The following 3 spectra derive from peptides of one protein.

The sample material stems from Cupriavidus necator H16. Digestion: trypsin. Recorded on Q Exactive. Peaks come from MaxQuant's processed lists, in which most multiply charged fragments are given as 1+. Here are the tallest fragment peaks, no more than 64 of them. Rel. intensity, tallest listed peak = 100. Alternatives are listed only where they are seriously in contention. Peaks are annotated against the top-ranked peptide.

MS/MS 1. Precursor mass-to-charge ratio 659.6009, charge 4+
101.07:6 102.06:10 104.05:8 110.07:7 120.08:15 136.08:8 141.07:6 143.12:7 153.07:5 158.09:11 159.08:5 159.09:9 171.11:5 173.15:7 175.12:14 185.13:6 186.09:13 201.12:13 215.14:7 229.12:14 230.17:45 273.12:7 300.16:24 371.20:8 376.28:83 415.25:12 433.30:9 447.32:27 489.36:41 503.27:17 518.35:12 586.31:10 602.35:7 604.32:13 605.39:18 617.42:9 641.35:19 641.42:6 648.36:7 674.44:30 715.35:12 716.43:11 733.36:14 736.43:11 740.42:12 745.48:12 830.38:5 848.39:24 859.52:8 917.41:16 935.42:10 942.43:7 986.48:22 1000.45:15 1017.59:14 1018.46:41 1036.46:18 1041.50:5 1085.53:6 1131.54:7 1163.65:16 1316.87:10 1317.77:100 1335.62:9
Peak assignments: 376.28 is y1, 489.36 is y2, 617.42 is y3, 674.44 is y4, 745.48 is y5, 859.52 is y6, 1017.59 is y8, 503.27 is b3, 604.32 is b4, 733.36 is b5, 848.39 is b6, 935.42 is b7, 1036.46 is b8, 1335.62 is b11, 586.31 is b4-H2O, 715.35 is b5-H2O, 830.38 is b6-H2O, 917.41 is b7-H2O, 1018.46 is b8-H2O, 1131.54 is b9-H2O, 273.12 is internal-GTN, 300.16 is internal-IAD, 371.20 is internal-ADIA, 101.07 is immonium Q, 102.06 is immonium E, 230.17 is whole tag
First choice: (tmt)-SGETEDSTIADIAVGTNAGQIK(tmt), probability 0.99

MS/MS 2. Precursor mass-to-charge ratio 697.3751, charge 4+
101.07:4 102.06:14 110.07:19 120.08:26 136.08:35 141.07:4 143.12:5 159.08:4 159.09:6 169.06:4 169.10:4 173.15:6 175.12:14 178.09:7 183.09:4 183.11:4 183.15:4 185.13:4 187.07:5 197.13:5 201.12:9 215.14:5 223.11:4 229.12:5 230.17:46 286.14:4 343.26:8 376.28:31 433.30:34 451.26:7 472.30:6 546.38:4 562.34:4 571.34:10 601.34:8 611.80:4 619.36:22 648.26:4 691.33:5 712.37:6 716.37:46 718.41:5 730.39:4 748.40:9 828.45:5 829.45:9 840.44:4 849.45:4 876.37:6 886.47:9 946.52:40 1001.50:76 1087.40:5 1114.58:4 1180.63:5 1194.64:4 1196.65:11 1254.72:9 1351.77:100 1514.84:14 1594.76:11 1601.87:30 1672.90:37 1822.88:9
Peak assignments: 175.12 is y1, 712.37 is y5, 840.44 is y7, 1254.72 is y9, 1351.77 is y10, 451.26 is y10 3+, 1514.84 is y11, 1601.87 is y12, 1672.90 is y13, 343.26 is b1, 472.30 is b2, 601.34 is b3, 716.37 is b4, 829.45 is b5, 886.47 is b6, 1001.50 is b7, 1114.58 is b8, 141.07 is internal-AS-H2O, 159.08 is internal-AS, 185.13 is internal-IA, 201.12 is internal-DL-CO, 229.12 is internal-DL, 286.14 is internal-DLG, 102.06 is immonium E, 120.08 is immonium F, 136.08 is immonium Y, 230.17 is whole tag
First choice: (tmt)-IEEDLGDIASYPGK(tmt)GAFYNLR, probability 0.99

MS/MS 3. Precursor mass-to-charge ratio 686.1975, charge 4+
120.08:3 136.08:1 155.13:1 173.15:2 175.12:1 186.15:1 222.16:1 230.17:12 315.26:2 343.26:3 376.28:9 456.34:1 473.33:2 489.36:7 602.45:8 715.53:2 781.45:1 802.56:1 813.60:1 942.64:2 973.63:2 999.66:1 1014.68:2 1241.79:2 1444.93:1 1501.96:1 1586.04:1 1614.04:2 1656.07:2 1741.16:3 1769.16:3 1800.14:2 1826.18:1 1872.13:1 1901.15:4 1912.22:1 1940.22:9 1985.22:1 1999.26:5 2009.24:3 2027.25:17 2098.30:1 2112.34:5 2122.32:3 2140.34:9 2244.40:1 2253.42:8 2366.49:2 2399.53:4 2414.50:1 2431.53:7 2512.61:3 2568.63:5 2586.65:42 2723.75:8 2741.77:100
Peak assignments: 376.28 is y1, 489.36 is y2, 602.45 is y3, 715.53 is y4, 802.56 is y5, 973.63 is y7, 1800.14 is y13, 2399.53 is y16, 343.26 is b1, 456.34 is b2, 813.60 is b3, 942.64 is b4, 999.66 is b5, 1241.79 is b7, 1656.07 is b9, 1769.16 is b10, 1826.18 is b11, 1940.22 is b12, 2027.25 is b13, 2140.34 is b14, 2253.42 is b15, 2366.49 is b16, 2009.24 is b13-H2O, 2122.32 is b14-H2O, 315.26 is a1, 1741.16 is a10, 1912.22 is a12, 1999.26 is a13, 2112.34 is a14, 2741.77 is precursor, 230.17 is whole tag
First choice: (tmt)-ILK(tmt)EGIEK(tmt)GIGNSILIK(tmt), probability 0.99

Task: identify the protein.
Enolase (eno, Q0KCE2).

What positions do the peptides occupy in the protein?
ILKEGIEKGIGNSILIK (323-339), SGETEDSTIADIAVGTNAGQIK (369-390), IEEDLGDIASYPGKGAFYNLR (409-429).

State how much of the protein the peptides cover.
Coverage 14% (60/429 residues).